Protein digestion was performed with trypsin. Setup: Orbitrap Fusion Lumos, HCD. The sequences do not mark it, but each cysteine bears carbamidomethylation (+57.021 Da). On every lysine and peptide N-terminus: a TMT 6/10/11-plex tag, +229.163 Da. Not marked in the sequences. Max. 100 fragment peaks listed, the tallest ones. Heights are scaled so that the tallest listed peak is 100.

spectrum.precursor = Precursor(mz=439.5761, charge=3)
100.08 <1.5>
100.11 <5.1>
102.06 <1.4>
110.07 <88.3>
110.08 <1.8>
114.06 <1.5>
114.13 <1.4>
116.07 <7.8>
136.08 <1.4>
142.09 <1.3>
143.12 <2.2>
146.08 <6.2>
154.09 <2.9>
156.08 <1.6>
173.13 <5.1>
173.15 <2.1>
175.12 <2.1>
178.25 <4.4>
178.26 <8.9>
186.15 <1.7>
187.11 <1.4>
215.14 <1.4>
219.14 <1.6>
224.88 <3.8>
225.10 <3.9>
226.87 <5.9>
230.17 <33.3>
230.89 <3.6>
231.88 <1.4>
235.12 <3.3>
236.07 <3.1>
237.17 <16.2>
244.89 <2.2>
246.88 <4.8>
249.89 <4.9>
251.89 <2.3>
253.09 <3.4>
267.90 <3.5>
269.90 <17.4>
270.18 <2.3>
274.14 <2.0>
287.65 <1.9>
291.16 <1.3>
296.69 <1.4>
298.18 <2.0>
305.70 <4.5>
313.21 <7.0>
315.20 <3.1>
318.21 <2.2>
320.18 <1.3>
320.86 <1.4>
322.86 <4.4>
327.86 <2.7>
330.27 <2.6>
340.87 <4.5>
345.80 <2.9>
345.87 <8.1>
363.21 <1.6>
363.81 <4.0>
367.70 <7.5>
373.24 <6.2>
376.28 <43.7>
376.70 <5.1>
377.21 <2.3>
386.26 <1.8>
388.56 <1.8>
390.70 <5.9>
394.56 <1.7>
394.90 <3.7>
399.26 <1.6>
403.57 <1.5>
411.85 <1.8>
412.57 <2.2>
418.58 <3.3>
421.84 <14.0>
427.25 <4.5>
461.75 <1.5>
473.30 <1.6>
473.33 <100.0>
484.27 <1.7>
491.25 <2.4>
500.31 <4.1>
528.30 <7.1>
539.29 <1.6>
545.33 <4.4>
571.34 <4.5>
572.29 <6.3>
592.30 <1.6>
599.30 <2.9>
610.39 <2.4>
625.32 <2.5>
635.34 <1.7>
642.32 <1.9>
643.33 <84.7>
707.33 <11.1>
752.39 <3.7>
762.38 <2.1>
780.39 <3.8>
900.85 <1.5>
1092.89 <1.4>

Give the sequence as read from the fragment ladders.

The precursor ion (m/z 439.5761, charge 3+) has a neutral mass of 1315.706 Da.

The y ladder begins at 19.018 (water plus a proton) and is read from the C-terminus:
y1 376.28: +357.26 = K(+229.16)
y2 473.33: +97.05 = P
y3 610.39: +137.06 = H
End of the y ladder to MH+: 706.32 = a stretch of undetermined residues

The b ions, taken from the N-terminus, build up from a proton (1.007):
b1 377.21: +376.20 = M(+15.99) with the terminal +229.16
b2 491.25: +114.04 = N
b3 592.30: +101.05 = T
b4 707.33: +115.03 = D
From the last b ion up to MH+ less water: 591.37 = a stretch of undetermined residues

The assignment is M[Oxidation]NTDHPK, and calculation gives its mass as 1315.696 Da.

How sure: 99%
Explained peaks:
110.07 → H immonium
230.17 → intact tag
237.17 → y2^2
305.70 → y3^2
363.21 → y4^2
376.28 → y1
377.21 → b1
427.25 → b2-64
461.75 → y6-18^2
473.33 → y2
491.25 → b2
528.30 → b3-64
592.30 → b3
610.39 → y3
643.33 → b4-64
707.33 → b4
780.39 → b5-64